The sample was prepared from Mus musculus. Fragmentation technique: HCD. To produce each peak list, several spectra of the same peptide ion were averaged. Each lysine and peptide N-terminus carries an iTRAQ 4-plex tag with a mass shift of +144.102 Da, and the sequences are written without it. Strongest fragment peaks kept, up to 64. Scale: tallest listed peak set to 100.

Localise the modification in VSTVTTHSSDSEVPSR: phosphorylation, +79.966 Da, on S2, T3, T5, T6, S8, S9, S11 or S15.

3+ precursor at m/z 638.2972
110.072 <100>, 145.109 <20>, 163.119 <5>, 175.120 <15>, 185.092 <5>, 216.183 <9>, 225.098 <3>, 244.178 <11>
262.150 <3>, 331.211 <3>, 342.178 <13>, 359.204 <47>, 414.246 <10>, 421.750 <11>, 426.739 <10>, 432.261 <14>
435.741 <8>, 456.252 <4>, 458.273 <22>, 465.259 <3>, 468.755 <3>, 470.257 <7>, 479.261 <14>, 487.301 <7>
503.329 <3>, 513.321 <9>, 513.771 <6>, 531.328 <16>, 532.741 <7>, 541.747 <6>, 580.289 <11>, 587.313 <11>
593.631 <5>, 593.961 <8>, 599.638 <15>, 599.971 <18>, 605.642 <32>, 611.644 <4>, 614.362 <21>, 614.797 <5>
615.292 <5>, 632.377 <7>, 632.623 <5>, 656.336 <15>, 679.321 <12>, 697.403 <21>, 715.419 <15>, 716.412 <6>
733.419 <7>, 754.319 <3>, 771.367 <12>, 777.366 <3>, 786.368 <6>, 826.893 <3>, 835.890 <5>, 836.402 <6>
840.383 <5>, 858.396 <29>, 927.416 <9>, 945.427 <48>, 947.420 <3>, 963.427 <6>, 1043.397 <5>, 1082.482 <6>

The modified site is S11, giving VSTVTTHSSDS[Phospho]EVPSR. b10++ at 580.289 and y6 at 754.319: consistent with S11, not with S9. b8++ at 479.261, b10++ at 580.289 and y6 at 754.319 can be matched with the modification on S11, but not with it on S8. Placement on S11 fits y3 at 359.204, y4 at 458.273 and y5 at 587.313; placement on S15 does not.

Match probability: 99%
Labelled peaks: immonium H at 110.072, y9-H3PO4 at 945.427, y3 at 359.204, prec-H3PO4+++ at 605.642, y8-H3PO4 at 858.396, y4 at 458.273, b5-H2O at 614.362, cleaved tag at 145.109, b4 at 531.328, b6-H2O at 715.419, y6-H3PO4 at 656.336, y1 at 175.120, b3 at 432.261, b8++ at 479.261, y3-NH3 at 342.178, y7-H3PO4 at 771.367, b12-H3PO4++ at 679.321, y5 at 587.313, b10++ at 580.289, b1 at 244.178, b3-H2O at 414.246, b7-H2O++ at 426.739, b4-H2O at 513.321, a1 at 216.183, b7++ at 435.741, b5 at 632.377, b8-H2O++ at 470.257, b6 at 733.419, y10-H3PO4++ at 541.747, y15-H3PO4++ at 786.368, b9-H2O++ at 513.771, b6-H2O M+1 at 716.412, y10-H3PO4 at 1082.482, prec-NH3+++ at 632.623, b11-H3PO4++ at 614.797, y9 at 1043.397, PS internal at 185.092, b11-H3PO4++ M+1 at 615.292, y2 at 262.150, HS internal at 225.098, b2 at 331.211, y6 at 754.319, a4 at 503.329